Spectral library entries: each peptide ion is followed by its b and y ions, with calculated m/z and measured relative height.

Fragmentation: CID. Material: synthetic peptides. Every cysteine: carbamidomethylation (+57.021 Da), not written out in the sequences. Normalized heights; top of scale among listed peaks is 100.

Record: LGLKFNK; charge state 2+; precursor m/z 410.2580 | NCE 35
<147.113, 14> [y1+]
<171.113, 31> [b2+]
<261.156, 8> [y2+]
<268.663, 2> [y4++]
<280.184, 2> [b5++]
<284.197, 4> [b3+]
<325.205, 38> [y5++]
<337.205, 1> [b6++]
<353.716, 100> [y6++]
<536.319, 32> [y4+]
<559.360, 10> [b5+]
<649.403, 49> [y5+]
<673.403, 23> [b6+]
<706.425, 47> [y6+]

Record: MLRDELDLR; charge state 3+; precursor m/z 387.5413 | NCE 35
<175.119, 10> [y1+]
<201.120, 16> [b3++]
<202.119, 3> [y3++]
<245.132, 5> [b2+]
<258.661, 6> [y4++]
<288.203, 37> [y2+]
<323.182, 6> [y5++]
<379.697, 13> [b6++]
<380.695, 2> [y6++]
<401.233, 2> [b3+]
<403.230, 27> [y3+]
<437.210, 13> [b7++]
<458.746, 37> [y7++]
<515.288, 100> [y8++]
<516.314, 14> [y4+]
<645.357, 9> [y5+]

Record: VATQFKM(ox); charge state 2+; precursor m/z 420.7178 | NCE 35
<166.053, 17> [y1+]
<171.113, 32> [b2+]
<272.160, 11> [b3+]
<285.141, 1> [y4++]
<294.148, 7> [y2+]
<335.665, 66> [y5++]
<338.195, 2> [b6++]
<371.184, 6> [y6++]
<400.219, 10> [b4+]
<441.217, 32> [y3+]
<547.287, 13> [b5+]
<569.275, 20> [y4+]
<670.323, 100> [y5+]
<675.382, 20> [b6+]
<741.360, 13> [y6+]

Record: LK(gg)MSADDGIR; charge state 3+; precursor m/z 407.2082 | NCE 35
<144.605, 1> [y2++]
<173.116, 3> [y3++]
<175.119, 24> [y1+]
<178.618, 1> [b2++]
<230.629, 35> [y4++]
<244.138, 6> [b3++]
<287.655, 6> [b4++]
<288.203, 86> [y2+]
<323.661, 57> [y6++]
<345.224, 91> [y3+]
<356.229, 42> [b2+]
<367.177, 16> [y7++]
<380.687, 100> [b6++]
<432.698, 67> [y8++]
<438.200, 75> [b7++]
<460.251, 85> [y4+]
<466.711, 6> [b8++]
<487.270, 34> [b3+]
<523.253, 10> [b9++]
<553.767, 20> [y9++]
<574.302, 17> [b4+]
<575.278, 74> [y5+]
<645.339, 51> [b5+]
<646.315, 27> [y6+]
<733.348, 4> [y7+]
<760.366, 12> [b6+]

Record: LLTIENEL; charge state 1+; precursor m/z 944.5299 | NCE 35
<328.223, 3> [b3+]
<375.187, 2> [y3+]
<441.307, 8> [b4+]
<504.230, 14> [y4+]
<570.350, 15> [b5+]
<617.314, 12> [y5+]
<684.393, 14> [b6+]
<718.362, 17> [y6+]
<813.435, 100> [b7+]
<831.446, 7> [y7+]

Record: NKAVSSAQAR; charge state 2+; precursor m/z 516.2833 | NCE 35
<175.119, 2> [y1+]
<243.145, 19> [b2+]
<314.182, 22> [b3+]
<374.215, 3> [y3+]
<395.214, 3> [y8++]
<413.251, 32> [b4+]
<445.252, 6> [y4+]
<459.262, 15> [y9++]
<500.283, 6> [b5+]
<532.284, 11> [y5+]
<587.315, 2> [b6+]
<619.316, 66> [y6+]
<658.352, 1> [b7+]
<718.384, 84> [y7+]
<786.410, 2> [b8+]
<789.421, 100> [y8+]
<857.448, 2> [b9+]

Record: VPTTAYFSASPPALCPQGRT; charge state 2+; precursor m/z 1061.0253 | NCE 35
<470.261, 3> [b5+]
<548.782, 2> [y10++]
<558.299, 12> [y5+]
<592.298, 2> [y11++]
<633.324, 3> [b6+]
<671.333, 2> [y13++]
<718.330, 14> [y6+]
<744.867, 5> [y14++]
<780.393, 5> [b7+]
<826.398, 4> [y15++]
<831.414, 10> [y7+]
<861.917, 3> [y16++]
<867.425, 4> [b8+]
<902.451, 6> [y8+]
<912.441, 5> [y17++]
<938.462, 11> [b9+]
<962.965, 4> [y18++]
<999.504, 12> [y9+]
<1001.496, 33> [b19++]
<1011.491, 12> [y19++]
<1025.494, 25> [b10+]
<1096.557, 100> [y10+]
<1122.547, 2> [b11+]
<1183.589, 34> [y11+]
<1254.626, 14> [y12+]
<1290.636, 6> [b13+]
<1341.658, 18> [y13+]
<1403.721, 7> [b14+]
<1488.726, 10> [y14+]
<1563.751, 8> [b15+]
<1651.790, 6> [y15+]
<1660.804, 2> [b16+]
<1722.827, 2> [y16+]
<1788.863, 2> [b17+]

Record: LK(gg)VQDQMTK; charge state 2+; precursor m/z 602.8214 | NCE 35
<248.160, 4> [y2+]
<311.647, 2> [y5++]
<356.229, 18> [b2+]
<379.201, 5> [y3+]
<425.210, 1> [y7++]
<455.298, 18> [b3+]
<479.245, 2> [b7++]
<507.260, 20> [y4+]
<529.769, 2> [b8++]
<546.279, 49> [y8++]
<583.356, 7> [b4+]
<622.286, 16> [y5+]
<698.383, 13> [b5+]
<750.345, 28> [y6+]
<826.442, 4> [b6+]
<849.413, 100> [y7+]
<957.482, 6> [b7+]
<1058.530, 7> [b8+]

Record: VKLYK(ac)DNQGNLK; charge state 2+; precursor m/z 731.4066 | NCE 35
<228.171, 10> [b2+]
<260.197, 4> [y2+]
<341.255, 13> [b3+]
<374.240, 3> [y3+]
<395.229, 1> [b6++]
<431.261, 12> [y4+]
<479.751, 4> [y8++]
<504.318, 7> [b4+]
<516.280, 1> [b8++]
<559.320, 6> [y5+]
<561.283, 3> [y9++]
<601.812, 8> [b10++]
<617.825, 16> [y10++]
<658.354, 11> [b11++]
<673.363, 49> [y6+]
<674.424, 33> [b5+]
<681.872, 34> [y11++]
<788.390, 48> [y7+]
<789.451, 44> [b6+]
<903.493, 3> [b7+]
<958.495, 62> [y8+]
<1031.552, 11> [b8+]
<1088.573, 5> [b9+]
<1121.559, 81> [y9+]
<1202.616, 11> [b10+]
<1234.643, 100> [y10+]
<1315.700, 23> [b11+]

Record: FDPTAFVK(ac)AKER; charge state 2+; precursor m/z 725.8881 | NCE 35
<304.162, 2> [y2+]
<432.257, 2> [y3+]
<460.272, 1> [y7++]
<495.790, 1> [y8++]
<503.294, 4> [y4+]
<532.240, 2> [b5+]
<594.840, 100> [y10++]
<652.354, 4> [y11++]
<673.399, 7> [y5+]
<679.309, 3> [b6+]
<772.468, 7> [y6+]
<778.377, 2> [b7+]
<919.536, 11> [y7+]
<948.483, 2> [b8+]
<990.573, 6> [y8+]
<1019.520, 2> [b9+]
<1091.621, 2> [y9+]
<1188.674, 2> [y10+]
<1276.657, 2> [b11+]

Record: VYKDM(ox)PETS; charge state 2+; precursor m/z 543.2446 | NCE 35
<207.098, 12> [y2+]
<263.139, 20> [b2+]
<327.152, 6> [b5++]
<391.234, 8> [b3+]
<433.193, 63> [y4+]
<440.199, 6> [b7++]
<490.723, 84> [b8++]
<493.710, 33> [y8++]
<506.261, 12> [b4+]
<580.228, 18> [y5+]
<653.296, 100> [b5+]
<695.255, 16> [y6+]
<823.350, 92> [y7+]
<879.392, 37> [b7+]
<986.414, 10> [y8+]